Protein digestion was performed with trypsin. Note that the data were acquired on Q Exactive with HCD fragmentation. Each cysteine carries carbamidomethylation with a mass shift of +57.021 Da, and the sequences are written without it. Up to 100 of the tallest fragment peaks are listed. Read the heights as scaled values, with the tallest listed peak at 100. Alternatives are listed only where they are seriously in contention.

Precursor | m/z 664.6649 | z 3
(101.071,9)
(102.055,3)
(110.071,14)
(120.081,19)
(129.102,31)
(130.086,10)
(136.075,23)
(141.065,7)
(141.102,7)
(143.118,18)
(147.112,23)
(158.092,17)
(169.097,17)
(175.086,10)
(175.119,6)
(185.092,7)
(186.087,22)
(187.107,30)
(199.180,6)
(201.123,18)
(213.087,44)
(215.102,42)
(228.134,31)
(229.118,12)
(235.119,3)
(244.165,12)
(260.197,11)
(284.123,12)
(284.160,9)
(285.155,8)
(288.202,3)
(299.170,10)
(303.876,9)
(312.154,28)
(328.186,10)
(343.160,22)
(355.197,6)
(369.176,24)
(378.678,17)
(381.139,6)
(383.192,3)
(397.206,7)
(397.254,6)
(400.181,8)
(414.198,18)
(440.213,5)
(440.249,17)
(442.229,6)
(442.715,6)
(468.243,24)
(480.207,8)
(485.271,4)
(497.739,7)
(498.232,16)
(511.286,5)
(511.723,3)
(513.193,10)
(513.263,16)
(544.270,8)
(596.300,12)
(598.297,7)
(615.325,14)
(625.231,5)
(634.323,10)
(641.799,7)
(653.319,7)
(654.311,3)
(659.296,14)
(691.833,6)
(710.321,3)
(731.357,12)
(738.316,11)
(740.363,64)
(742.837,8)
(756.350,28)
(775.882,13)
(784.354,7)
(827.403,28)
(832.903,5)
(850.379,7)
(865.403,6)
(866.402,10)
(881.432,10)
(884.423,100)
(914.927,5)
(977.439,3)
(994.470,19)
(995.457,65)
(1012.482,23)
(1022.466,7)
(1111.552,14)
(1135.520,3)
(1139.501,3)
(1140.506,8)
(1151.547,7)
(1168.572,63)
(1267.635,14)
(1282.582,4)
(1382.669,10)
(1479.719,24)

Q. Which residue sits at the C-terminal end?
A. Lysine, written K.

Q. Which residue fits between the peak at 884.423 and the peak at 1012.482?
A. Difference 128.059, in line with glutamine (Q) (residue mass 128.059).

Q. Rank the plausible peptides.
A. VDINAPDVGVQGPDW[Dioxidation]HLK
ID confidence: very likely

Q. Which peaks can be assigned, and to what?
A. 101.071 (imm Q) | 110.071 (imm H) | 129.102 (y1-H2O) | 130.086 (y1-NH3) | 141.102 (int(AP-CO)) | 147.112 (y1) | 158.092 (int(NA-CO)) | 169.097 (int(AP)) | 185.092 (int(PD-CO)) | 186.087 (int(NA)) | 187.107 (a2) | 201.123 (int(DI-CO)) | 213.087 (int(PD)) | 215.102 (b2) | 228.134 (int(IN)) | 229.118 (int(DI)) | 260.197 (y2) | 284.123 (int(APD)) | 285.155 (int(GVQ)) | 299.170 (int(INA)) | 312.154 (int(PDV)) | 328.186 (b3) | 343.160 (int(DIN)) | 369.176 (int(PDVG)) | 383.192 (int(APDV)) | 397.254 (y3) | 414.198 (int(DINA)) | 442.229 (b4) | 442.715 (y7^2+) | 468.243 (int(PDVGV)) | 485.271 (a5) | 497.739 (y8-H2O^2+) | 498.232 (y8-NH3^2+) | 513.263 (b5) | 596.300 (int(PDVGVQ)) | 598.297 (y4-NH3) | 615.325 (y4) | 634.323 (y11^2+) | 691.833 (y12^2+) | 731.357 (y13-H2O^2+) | 740.363 (y13^2+) | 775.882 (y14^2+) | 827.403 (y6) | 832.903 (y15^2+) | 881.432 (b9) | 884.423 (y7) | 914.927 (b17-NH3^2+) | 994.470 (y8-H2O) | 995.457 (y8-NH3) | 1012.482 (y8) | 1111.552 (y9) | 1151.547 (y10-NH3) | 1168.572 (y10) | 1267.635 (y11) | 1382.669 (y12) | 1479.719 (y13)

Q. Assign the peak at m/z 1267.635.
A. You are looking at y11 at m/z 1267.635, which corresponds to the last 11 residues (VGVQGPDWHLK), charge 1+.

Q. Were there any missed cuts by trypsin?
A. Zero.

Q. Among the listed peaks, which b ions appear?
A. b2, b3, b4, b5 and b9.